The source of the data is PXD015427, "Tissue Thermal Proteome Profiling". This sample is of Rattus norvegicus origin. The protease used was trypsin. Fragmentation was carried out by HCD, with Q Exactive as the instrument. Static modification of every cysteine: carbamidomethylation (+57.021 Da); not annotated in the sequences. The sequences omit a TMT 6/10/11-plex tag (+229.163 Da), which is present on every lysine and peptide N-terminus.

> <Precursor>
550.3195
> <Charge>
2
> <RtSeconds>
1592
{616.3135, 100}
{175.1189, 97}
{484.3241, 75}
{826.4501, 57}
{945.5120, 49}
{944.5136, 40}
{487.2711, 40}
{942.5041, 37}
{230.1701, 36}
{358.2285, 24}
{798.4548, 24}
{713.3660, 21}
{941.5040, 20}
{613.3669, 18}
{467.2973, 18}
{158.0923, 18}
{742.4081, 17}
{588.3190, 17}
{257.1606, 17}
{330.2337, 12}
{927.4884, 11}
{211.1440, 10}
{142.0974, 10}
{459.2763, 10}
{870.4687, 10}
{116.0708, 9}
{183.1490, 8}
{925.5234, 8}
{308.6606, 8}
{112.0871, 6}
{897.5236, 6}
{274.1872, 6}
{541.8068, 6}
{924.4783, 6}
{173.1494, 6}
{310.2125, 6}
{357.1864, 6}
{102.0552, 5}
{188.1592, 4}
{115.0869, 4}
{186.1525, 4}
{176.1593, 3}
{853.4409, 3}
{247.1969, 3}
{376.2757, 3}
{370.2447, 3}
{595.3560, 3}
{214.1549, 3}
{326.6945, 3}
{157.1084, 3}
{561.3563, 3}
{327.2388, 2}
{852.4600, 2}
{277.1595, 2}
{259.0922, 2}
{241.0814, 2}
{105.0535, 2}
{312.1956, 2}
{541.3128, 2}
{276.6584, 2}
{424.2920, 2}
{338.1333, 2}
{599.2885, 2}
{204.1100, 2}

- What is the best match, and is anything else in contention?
  QEEPLVR 0.99

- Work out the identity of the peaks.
  102.0552: imm(E)
112.0871: imm(R-NH3)
157.1084: y(1)-H2O
158.0923: y(1)-NH3
175.1189: y(1)
183.1490: internal-PL-CO
211.1440: internal-PL
230.1701: whole tag
241.0814: internal-EE-H2O
257.1606: y(2)-NH3
259.0922: internal-EE
274.1872: y(2)
310.2125: internal-PLV
330.2337: a(1)
358.2285: b(1)
370.2447: y(3)-NH3
459.2763: a(2)
467.2973: y(4)-NH3
484.3241: y(4)
487.2711: b(2)
541.3128: precursor-H2O++
541.8068: precursor-NH3++
588.3190: a(3)
595.3560: y(5)-H2O
599.2885: b(3)-NH3
613.3669: y(5)
616.3135: b(3)
713.3660: b(4)
742.4081: y(6)
798.4548: a(5)
826.4501: b(5)
897.5236: a(6)
925.5234: b(6)

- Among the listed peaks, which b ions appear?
  b1, b2, b3, b4, b5 and b6.

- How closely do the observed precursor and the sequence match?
  Compared with the calculated m/z (550.3191), the error amounts to +0.8 ppm.

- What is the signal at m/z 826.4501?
  The peak at m/z 826.4501 belongs to b(5), i.e. the first 5 residues (QEEPL), charge 1+.